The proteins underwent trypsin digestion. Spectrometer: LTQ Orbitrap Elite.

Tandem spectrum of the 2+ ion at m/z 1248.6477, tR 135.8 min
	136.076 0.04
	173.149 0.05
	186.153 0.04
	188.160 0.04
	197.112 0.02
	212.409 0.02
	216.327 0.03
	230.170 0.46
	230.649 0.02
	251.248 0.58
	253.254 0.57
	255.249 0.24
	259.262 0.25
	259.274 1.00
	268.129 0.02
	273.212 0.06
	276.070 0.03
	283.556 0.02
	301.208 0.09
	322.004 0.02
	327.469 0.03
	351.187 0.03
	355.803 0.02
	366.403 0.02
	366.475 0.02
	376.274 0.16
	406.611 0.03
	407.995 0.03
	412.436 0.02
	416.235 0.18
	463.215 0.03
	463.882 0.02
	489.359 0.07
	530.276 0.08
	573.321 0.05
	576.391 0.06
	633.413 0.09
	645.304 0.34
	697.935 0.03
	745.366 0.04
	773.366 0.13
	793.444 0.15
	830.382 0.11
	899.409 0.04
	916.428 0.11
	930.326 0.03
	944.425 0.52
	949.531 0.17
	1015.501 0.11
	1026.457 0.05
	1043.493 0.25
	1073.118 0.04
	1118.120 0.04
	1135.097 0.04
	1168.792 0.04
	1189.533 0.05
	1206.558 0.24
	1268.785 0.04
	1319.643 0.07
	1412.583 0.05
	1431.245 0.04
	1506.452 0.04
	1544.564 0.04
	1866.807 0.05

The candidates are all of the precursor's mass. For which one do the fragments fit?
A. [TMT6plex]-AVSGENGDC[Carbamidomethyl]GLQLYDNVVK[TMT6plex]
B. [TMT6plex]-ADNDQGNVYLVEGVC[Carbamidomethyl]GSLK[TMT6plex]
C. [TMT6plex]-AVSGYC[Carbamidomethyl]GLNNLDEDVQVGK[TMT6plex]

Chosen: B ([TMT6plex]-ADNDQGNVYLVEGVC[Carbamidomethyl]GSLK[TMT6plex]). b and y ions with a match: 2 for A, 16 for B and 2 for C.

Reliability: firm, 99%
Fragment ions: [(136.076, "immonium Y"), (230.170, "tag ion"), (273.212, "a1"), (301.208, "b1"), (376.274, "y1"), (416.235, "b2"), (489.359, "y2"), (530.276, "b3"), (576.391, "y3"), (633.413, "y4"), (645.304, "b4"), (745.366, "a5"), (773.366, "b5"), (793.444, "y5"), (830.382, "b6"), (916.428, "a7"), (944.425, "b7"), (949.531, "y7"), (1015.501, "a8"), (1043.493, "b8"), (1189.533, "b9-NH3"), (1206.558, "b9"), (1319.643, "b10")]